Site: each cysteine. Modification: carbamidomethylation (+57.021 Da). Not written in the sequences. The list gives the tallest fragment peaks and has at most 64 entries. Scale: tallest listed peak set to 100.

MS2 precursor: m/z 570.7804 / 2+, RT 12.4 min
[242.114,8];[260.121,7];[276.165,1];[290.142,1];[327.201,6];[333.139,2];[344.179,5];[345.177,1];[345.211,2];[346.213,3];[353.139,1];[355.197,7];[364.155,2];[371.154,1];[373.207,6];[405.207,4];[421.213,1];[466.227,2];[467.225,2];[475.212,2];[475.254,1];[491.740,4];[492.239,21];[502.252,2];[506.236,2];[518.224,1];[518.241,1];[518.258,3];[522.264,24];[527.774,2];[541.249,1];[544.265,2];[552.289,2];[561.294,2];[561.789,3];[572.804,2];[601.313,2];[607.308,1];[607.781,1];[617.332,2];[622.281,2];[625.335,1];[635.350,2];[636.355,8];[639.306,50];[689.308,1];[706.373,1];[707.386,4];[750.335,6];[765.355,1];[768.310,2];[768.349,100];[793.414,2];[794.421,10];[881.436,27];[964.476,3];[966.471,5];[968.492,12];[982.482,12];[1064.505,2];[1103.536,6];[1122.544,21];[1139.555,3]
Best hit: SATIEFSETR
Probability: 0.99
Close rivals: nothing close
Modifications: none
Chemical formula: C48H77N13O19
Calculated mass: 1139.5459 Da
Mass error: +0.3 ppm
Explained intensity: 64%
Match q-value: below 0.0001
From protein: 3-hydroxy-3-methylglutaryl-coenzyme A reductase 2 (HMG2, P12684)
Protein positions: 546-555
Organism: Saccharomyces cerevisiae
Measured neutral mass: 1139.546 Da
Order not shown by the fragments: S1-A2, T9-R10
Assigned peaks: 768.349 y6 | 639.306 y5 | 881.436 y7 | 492.239 y4 | 982.482 y8 | 242.114 b3-H2O | 260.121 b3 | 355.197 b4-H2O | 750.335 y6-H2O | 373.207 b4 | 344.179 int(TIE) | 491.740 y8 2+ | 405.207 y3 | 518.258 y9-H2O 2+ | 964.476 y8-H2O | 475.212 y4-NH3 | 345.211 a4 | 502.252 b5 | 622.281 y5-NH3 | 276.165 y2

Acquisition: The sample originates from Saccharomyces cerevisiae. Isolated vacuoles digested with the iST kit; label-free DDA-PASEF on a timsTOF Pro; searched against UniProt yeast with PEAKS Studio X at 1% FDR. The sample: strain: BY4741; material: isolated vacuoles; genotype: vps35 deletion; time: stationary phase. Digestion was done with trypsin. Data were collected on timsTOF Pro.